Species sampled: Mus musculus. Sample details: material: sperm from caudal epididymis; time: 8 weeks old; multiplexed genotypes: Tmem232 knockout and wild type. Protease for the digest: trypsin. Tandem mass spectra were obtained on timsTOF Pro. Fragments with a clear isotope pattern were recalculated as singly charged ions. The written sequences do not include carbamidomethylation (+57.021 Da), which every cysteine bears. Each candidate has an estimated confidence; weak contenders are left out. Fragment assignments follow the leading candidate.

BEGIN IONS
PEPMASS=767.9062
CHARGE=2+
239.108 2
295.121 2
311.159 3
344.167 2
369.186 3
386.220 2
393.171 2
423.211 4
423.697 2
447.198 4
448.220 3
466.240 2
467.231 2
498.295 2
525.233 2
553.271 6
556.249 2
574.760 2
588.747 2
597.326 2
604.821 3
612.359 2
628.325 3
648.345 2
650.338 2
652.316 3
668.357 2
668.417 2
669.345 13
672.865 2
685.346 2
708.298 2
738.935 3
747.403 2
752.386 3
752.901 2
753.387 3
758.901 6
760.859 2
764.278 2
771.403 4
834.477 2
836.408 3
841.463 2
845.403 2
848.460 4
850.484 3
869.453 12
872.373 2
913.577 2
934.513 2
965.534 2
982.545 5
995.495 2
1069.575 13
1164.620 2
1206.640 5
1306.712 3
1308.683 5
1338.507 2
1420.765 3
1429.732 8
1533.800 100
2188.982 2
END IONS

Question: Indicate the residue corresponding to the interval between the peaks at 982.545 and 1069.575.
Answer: The interval measures 87.030 and matches serine (S), residue mass 87.032.

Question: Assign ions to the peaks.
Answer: 669.345 [y5]; 869.453 [y7]; 982.545 [y8]; 1069.575 [y9]; 1206.640 [y10]; 1420.765 [y12]; 466.240 [b4]; 553.271 [b5]; 753.387 [b7]; 369.186 [y3-NH3]; 652.316 [y5-NH3]; 648.345 [b6-H2O]; 848.460 [b8-H2O]; 758.901 [precursor-H2O²⁺]

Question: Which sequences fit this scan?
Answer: NLTHSLSLPWRPN
Probability correct: 99%

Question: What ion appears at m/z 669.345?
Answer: m/z: 669.345 | Ion: y5 | Description: the last 5 residues (PWRPN), charge 1+

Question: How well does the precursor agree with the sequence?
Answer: The m/z calculates to 767.9099, so the error is -4.8 ppm.